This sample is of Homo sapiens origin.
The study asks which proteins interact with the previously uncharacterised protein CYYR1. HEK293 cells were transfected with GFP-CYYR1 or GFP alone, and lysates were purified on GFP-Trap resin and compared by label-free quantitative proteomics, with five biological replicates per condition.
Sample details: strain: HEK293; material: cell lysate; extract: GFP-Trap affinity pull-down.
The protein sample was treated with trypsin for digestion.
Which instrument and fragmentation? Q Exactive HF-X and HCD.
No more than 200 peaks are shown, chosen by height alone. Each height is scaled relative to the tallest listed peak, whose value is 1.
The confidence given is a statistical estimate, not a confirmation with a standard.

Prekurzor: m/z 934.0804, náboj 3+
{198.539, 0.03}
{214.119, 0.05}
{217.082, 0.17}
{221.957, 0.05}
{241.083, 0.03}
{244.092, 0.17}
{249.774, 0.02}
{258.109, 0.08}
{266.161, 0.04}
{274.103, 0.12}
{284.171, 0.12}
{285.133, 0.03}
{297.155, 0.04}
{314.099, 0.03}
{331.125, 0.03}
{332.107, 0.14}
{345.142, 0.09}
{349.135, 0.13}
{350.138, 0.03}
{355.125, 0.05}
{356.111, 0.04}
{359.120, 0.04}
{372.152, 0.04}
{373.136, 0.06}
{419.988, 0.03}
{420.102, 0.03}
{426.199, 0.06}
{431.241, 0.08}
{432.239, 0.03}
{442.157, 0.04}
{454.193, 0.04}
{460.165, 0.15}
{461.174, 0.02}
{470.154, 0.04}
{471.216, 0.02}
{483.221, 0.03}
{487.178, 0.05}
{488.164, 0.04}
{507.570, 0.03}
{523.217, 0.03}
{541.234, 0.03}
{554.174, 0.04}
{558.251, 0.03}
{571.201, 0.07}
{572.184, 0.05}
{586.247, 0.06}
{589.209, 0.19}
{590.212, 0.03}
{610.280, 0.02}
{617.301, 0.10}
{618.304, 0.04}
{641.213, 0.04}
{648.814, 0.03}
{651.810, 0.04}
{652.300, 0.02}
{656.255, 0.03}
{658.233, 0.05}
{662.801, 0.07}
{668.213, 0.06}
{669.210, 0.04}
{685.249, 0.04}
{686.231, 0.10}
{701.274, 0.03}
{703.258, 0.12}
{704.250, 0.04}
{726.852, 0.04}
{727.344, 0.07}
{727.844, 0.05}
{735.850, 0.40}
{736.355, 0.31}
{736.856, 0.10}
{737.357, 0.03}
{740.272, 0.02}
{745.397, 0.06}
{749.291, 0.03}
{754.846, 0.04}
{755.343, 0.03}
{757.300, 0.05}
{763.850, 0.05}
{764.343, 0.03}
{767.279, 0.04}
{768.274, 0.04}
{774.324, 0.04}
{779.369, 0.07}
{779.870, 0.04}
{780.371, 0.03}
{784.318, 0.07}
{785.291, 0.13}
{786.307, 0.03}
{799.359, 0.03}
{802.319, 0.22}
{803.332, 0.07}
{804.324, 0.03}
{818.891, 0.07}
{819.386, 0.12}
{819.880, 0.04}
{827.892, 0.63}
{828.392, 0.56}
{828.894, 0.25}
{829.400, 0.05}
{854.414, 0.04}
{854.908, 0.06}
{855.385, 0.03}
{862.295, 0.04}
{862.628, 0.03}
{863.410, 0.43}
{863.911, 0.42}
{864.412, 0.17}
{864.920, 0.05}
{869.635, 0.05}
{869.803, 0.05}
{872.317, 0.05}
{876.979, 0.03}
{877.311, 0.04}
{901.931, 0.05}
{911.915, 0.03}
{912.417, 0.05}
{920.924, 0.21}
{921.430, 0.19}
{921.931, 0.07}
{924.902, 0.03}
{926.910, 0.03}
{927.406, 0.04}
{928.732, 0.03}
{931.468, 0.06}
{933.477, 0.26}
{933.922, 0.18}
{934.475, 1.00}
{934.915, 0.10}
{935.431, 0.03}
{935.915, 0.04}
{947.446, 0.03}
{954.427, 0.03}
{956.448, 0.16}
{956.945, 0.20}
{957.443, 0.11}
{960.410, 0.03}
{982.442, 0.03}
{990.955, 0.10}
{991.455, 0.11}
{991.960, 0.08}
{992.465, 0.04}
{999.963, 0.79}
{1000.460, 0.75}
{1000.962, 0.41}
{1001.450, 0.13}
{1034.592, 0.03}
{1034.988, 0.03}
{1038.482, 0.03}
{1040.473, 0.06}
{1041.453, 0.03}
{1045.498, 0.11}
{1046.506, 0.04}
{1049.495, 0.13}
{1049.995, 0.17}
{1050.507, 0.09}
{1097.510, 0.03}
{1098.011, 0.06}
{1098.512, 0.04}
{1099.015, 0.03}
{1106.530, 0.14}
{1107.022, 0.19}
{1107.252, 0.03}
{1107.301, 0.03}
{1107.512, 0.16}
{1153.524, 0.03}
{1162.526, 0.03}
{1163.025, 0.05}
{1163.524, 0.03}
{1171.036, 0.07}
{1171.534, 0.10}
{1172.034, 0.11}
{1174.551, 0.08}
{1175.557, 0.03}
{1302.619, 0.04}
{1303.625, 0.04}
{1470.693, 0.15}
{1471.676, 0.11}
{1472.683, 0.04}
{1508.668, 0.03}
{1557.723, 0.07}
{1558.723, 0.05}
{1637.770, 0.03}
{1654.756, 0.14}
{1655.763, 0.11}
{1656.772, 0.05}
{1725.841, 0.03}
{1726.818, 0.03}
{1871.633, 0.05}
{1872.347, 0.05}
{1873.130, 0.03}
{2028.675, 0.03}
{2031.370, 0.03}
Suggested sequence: TDDQENVSADAPSPAQENGEKGEFHK
Estimated confidence: confident
PTMs: none
Precursor error: -0.9 ppm
Explained intensity: 72%
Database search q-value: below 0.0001
From protein: Nuclear prelamin A recognition factor (NARF, Q9UHQ1)
Species: Homo sapiens
Precursor neutral mass: 2799.219 Da
Annotated peaks: 214.119 (internal-NV) | 217.082 (b2) | 244.092 (internal-DQ) | 258.109 (internal-QE) | 266.161 (y2-H2O) | 274.103 (internal-SAD) | 284.171 (y2) | 285.133 (internal-FH) | 297.155 (internal-PAQ) | 314.099 (b3-H2O) | 332.107 (b3) | 345.142 (internal-SADA) | 355.125 (internal-DQE-H2O) | 359.120 (internal-DDQ) | 372.152 (internal-QEN) | 373.136 (internal-DQE) | 426.199 (internal-PAQE) | 431.241 (y3) | 442.157 (b4-H2O) | 460.165 (b4) | 471.216 (internal-QENV) | 487.178 (internal-DQEN) | 488.164 (internal-DDQE) | 571.201 (b5-H2O) | 572.184 (b5-NH3) | 589.209 (b5) | 590.212 (b5 isotope) | 610.280 (internal-PSPAQE) | 617.301 (y5) | 618.304 (y5 isotope) | 651.810 (y11^2) | 685.249 (b6-H2O) | 686.231 (b6-NH3) | 703.258 (b6) | 726.852 (y13-H2O^2) | 727.344 (y13-NH3^2) | 727.844 (y13-NH3^2 isotope) | 735.850 (y13^2) | 736.355 (y13^2 isotope) | 736.856 (y13^2 2nd isotope) | 737.357 (y13^2 3rd isotope) | 745.397 (y6) | 774.324 (a7) | 779.369 (y14^2) | 779.870 (y14^2 isotope) | 780.371 (y14^2 2nd isotope) | 784.318 (b7-H2O) | 785.291 (b7-NH3) | 802.319 (b7) | 818.891 (y15-H2O^2) | 819.386 (y15-NH3^2) | 827.892 (y15^2) | 828.392 (y15^2 isotope) | 828.894 (y15^2 2nd isotope) | 829.400 (y15^2 3rd isotope) | 854.414 (y16-H2O^2) | 854.908 (y16-NH3^2) | 863.410 (y16^2) | 863.911 (y16^2 isotope) | 864.412 (y16^2 2nd isotope) | 864.920 (y16^2 3rd isotope) | 872.317 (b8-NH3) | 911.915 (y17-H2O^2) | 912.417 (y17-NH3^2) | 920.924 (y17^2) | 921.430 (y17^2 isotope) | 921.931 (y17^2 2nd isotope) | 931.468 (y8) | 947.446 (y18-H2O^2) | 956.448 (y18^2) | 956.945 (y18^2 isotope) | 957.443 (y18^2 2nd isotope) | 990.955 (y19-H2O^2) | 991.455 (y19-H2O^2 isotope) | 991.960 (y19-H2O^2 2nd isotope) | 992.465 (y19-H2O^2 3rd isotope) | 999.963 (y19^2) | 1000.460 (y19^2 isotope) | 1000.962 (y19^2 2nd isotope) | 1040.473 (y20-H2O^2) | 1045.498 (y9) | 1046.506 (y9 isotope) | 1049.495 (y20^2) | 1049.995 (y20^2 isotope) | 1097.510 (y21-H2O^2) | 1098.011 (y21-NH3^2) | 1098.512 (y21-NH3^2 isotope) | 1099.015 (y21-NH3^2 2nd isotope) | 1106.530 (y21^2) | 1107.022 (y21^2 isotope) | 1162.526 (y22-NH3^2) | 1163.025 (y22-NH3^2 isotope) | 1163.524 (y22-NH3^2 2nd isotope) | 1171.036 (y22^2) | 1171.534 (y22^2 isotope) | 1172.034 (y22^2 2nd isotope) | 1174.551 (y10) | 1175.557 (y10 isotope) | 1302.619 (y11) | 1303.625 (y11 isotope) | 1470.693 (y13) | 1557.723 (y14) | 1558.723 (y14 isotope) | 1637.770 (y15-NH3) | 1654.756 (y15) | 1655.763 (y15 isotope) | 1656.772 (y15 2nd isotope) | 1725.841 (y16)